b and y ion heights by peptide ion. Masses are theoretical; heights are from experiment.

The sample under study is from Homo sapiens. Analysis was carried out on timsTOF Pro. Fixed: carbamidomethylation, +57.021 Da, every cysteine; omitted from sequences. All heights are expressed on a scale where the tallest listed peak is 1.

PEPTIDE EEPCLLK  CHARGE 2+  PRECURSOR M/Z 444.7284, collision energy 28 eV
259.092|0.10 [b2+]
260.197|0.13 [y2+]
373.281|0.20 [y3+]
516.176|0.10 [b4+]
533.312|0.35 [y4+]
630.364|1.00 [y5+]
759.407|0.07 [y6+]

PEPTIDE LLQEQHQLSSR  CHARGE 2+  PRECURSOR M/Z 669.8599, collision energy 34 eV
262.151|0.57 [y2+]
349.183|0.49 [y3+]
462.267|0.40 [y4+]
590.326|0.62 [y5+]
727.385|0.67 [y6+]
749.394|0.38 [b6+]
855.443|0.49 [y7+]
877.453|0.16 [b7+]
984.486|1.00 [y8+]
990.537|0.69 [b8+]
1077.569|0.33 [b9+]
1164.601|0.42 [b10+]

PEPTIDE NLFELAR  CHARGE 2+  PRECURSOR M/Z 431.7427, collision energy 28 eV
228.134|0.46 [b2+]
359.240|0.20 [y3+]
375.203|0.26 [b3+]
488.283|0.69 [y4+]
504.245|0.25 [b4+]
617.329|0.12 [b5+]
635.351|1.00 [y5+]
748.435|0.31 [y6+]

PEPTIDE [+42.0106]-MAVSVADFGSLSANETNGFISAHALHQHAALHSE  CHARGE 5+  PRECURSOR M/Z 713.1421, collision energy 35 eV
372.151|0.51 [y3+]
675.837|0.93 [y12++]
1085.525|1.00 [y20++]
1278.604|0.17 [b13+]
1335.635|0.74 [b26++]

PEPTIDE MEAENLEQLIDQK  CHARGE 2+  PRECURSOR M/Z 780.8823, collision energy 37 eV
261.090|0.34 [b2+]
275.171|0.33 [y2+]
332.127|0.07 [b3+]
390.198|0.45 [y3+]
461.170|0.57 [b4+]
503.282|1.00 [y4+]
575.213|0.30 [b5+]
616.366|0.55 [y5+]
688.297|0.35 [b6+]
744.425|0.67 [y6+]
817.340|0.23 [b7+]
873.468|0.35 [y7+]
945.398|0.09 [b8+]
986.552|0.22 [y8+]
1058.482|0.23 [b9+]
1100.595|0.14 [y9+]
1171.566|0.15 [b10+]
1229.637|0.43 [y10+]
1300.674|0.21 [y11+]

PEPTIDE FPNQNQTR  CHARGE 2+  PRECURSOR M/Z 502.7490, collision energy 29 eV
245.128|0.07 [b2+]
276.167|0.06 [y2+]
359.171|0.03 [b3+]
404.225|0.11 [y3+]
487.230|0.05 [b4+]
518.268|0.18 [y4+]
601.273|0.07 [b5+]
646.327|0.35 [y5+]
729.331|0.04 [b6+]
760.370|1.00 [y6+]
830.379|0.02 [b7+]
857.422|0.27 [y7+]